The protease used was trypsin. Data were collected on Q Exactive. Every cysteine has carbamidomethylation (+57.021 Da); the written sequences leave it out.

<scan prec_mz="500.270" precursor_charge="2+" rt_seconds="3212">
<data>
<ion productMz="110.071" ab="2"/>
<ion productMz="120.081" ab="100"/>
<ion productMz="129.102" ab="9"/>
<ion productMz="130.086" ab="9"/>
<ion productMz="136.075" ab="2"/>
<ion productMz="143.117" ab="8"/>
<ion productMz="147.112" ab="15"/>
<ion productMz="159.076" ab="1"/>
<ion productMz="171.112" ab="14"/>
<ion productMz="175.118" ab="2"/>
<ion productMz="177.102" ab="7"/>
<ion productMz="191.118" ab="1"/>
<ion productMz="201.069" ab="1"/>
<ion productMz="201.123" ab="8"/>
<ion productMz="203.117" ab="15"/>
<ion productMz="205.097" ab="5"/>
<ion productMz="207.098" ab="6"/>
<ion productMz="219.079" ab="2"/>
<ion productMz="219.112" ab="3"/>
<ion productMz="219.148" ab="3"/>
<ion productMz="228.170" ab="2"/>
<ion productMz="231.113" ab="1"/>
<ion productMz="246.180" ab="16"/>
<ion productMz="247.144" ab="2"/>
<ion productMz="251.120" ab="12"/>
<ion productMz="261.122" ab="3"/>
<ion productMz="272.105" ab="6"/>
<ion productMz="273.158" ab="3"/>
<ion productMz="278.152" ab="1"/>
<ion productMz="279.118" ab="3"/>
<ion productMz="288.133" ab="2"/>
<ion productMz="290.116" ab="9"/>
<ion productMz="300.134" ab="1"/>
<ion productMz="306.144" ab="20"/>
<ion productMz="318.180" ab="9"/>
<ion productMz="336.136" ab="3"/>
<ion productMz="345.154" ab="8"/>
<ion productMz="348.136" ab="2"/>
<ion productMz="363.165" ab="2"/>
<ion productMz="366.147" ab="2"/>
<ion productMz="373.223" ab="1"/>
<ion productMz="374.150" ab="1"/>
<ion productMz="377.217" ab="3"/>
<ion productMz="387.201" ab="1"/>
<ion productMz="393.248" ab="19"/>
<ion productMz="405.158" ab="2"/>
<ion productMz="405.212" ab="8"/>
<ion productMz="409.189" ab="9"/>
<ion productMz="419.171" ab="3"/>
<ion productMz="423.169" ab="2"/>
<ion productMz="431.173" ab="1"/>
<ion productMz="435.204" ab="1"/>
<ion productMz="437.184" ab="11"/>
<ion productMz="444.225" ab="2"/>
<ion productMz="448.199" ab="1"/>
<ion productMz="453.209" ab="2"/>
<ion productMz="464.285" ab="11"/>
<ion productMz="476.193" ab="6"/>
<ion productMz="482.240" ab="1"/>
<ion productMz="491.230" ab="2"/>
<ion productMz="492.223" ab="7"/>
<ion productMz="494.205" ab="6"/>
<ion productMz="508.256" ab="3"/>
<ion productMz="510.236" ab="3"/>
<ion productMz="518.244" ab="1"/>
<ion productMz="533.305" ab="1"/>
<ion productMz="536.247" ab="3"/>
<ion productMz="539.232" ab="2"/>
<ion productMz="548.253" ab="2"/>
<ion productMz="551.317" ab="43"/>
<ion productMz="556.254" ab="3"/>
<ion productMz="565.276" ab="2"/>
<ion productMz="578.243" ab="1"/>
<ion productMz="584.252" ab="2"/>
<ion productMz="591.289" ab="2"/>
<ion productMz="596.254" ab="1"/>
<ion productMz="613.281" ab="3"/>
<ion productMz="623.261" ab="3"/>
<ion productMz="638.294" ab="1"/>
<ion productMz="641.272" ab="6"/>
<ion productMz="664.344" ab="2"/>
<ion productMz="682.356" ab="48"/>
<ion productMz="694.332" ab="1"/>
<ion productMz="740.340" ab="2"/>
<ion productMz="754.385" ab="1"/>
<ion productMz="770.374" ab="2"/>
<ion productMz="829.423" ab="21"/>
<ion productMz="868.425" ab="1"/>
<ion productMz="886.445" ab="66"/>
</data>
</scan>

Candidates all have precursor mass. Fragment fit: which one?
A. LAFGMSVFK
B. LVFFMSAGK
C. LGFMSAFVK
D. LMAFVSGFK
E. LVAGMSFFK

C.

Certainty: very high, 99%
Annotation:
- 147.112: y1
- 246.180: y2
- 393.248: y3
- 464.285: y4
- 551.317: y5
- 682.356: y6
- 829.423: y7
- 886.445: y8
- 171.112: b2
- 318.180: b3
- 536.247: b5
- 129.102: y1-H2O
- 130.086: y1-NH3
- 228.170: y2-H2O
- 533.305: y5-H2O
- 664.344: y6-H2O
- 518.244: b5-H2O
- 143.117: a2
- 508.256: a5
- 159.076: int SA
- 177.102: int GF-CO
- 191.118: int AF-CO
- 201.069: int MS-H2O
- 205.097: int GF
- 219.079: int MS
- 219.112: int AF
- 219.148: int FV-CO
- 247.144: int FV
- 272.105: int MSA-H2O
- 288.133: int SAF-H2O
- 290.116: int MSA
- 306.144: int SAF
- 336.136: int GFM
- 348.136: int FMS-H2O
- 366.147: int FMS
- 405.212: int SAFV
- 423.169: int GFMS
- 437.184: int FMSA
- 120.081: imm F